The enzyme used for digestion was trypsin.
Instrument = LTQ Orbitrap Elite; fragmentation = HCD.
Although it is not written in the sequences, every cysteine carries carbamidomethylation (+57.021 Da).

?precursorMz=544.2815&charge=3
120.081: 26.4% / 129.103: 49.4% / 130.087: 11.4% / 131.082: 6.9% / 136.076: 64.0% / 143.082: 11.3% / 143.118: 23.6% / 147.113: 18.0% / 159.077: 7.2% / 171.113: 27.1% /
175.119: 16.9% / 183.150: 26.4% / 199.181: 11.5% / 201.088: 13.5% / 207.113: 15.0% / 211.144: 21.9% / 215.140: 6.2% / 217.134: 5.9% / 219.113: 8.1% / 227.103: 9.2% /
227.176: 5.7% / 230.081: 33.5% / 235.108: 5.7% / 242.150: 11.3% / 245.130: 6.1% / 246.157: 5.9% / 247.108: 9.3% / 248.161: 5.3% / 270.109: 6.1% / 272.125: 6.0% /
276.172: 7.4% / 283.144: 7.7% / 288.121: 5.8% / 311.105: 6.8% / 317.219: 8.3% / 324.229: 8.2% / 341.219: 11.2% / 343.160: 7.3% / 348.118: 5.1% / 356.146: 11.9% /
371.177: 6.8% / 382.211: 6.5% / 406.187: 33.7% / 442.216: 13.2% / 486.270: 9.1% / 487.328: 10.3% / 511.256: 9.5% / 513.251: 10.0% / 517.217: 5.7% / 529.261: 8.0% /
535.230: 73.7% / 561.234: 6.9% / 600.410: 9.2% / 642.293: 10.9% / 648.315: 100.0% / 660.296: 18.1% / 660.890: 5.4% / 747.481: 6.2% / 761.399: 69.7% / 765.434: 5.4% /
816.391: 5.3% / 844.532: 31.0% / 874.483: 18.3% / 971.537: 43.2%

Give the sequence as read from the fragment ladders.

Precursor (3+) at m/z 544.2815: neutral mass 1629.823 Da.

Take water plus a proton (19.018) as the start and read the y series from the C-terminus:
y1 175.119: +156.101 = R
y2 246.157: +71.038 = A
y3 406.187: +160.030 = C(+57.02)
y4 535.230: +129.043 = E
y5 648.315: +113.085 = L/I
y6 761.399: +113.084 = L/I
y7 874.483: +113.084 = L/I
y8 971.537: +97.054 = P
Interval from the last y ion to the full peptide (MH+): 659.29 = residues left unassigned

b ladder, read from the N-terminal end, beginning with a proton (1.007):
b2 171.113: +170.106 = possibly A + V, or G + L/I (order not shown)
b3 242.150: +71.037 = A
b? 529.261: +287.111 = possibly T + W (order not shown)

Given the precursor mass, the b ion at 529.261 and the y ion at 971.537 break bonds that are 131.04 apart: M

Putting the steps together: <170.106>A<287.111>MPLLLECAR. This is not a full sequence. Leu and Ile weigh the same, so both are written L.

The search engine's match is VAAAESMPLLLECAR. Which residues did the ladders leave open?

The gap of 170.106 is VA, calculated 170.106.
The gap of 287.111 is AES, calculated 287.112.
Its calculated mass is 1629.822 Da, and the precursor gives 1629.823.

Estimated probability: 99%
Peak annotations: int. AA at 143.08; a2 at 143.12; b2 at 171.11; y1 at 175.12; int. PL-CO at 183.15; int. LL-CO at 199.18; int. AE at 201.09; int. PL at 211.14; int. LL at 227.18; b3 at 242.15; y2 at 246.16; int. AES-H2O at 270.11; int. AAE at 272.13; int. AES at 288.12; int. PLL at 324.23; int. AAAE at 343.16; y3 at 406.19; y8^2 at 486.27; b6-H2O at 511.26; y4-H2O at 517.22; b6 at 529.26; y4 at 535.23; b7-H2O at 642.29; y5 at 648.32; y6 at 761.40; y7 at 874.48; y8 at 971.54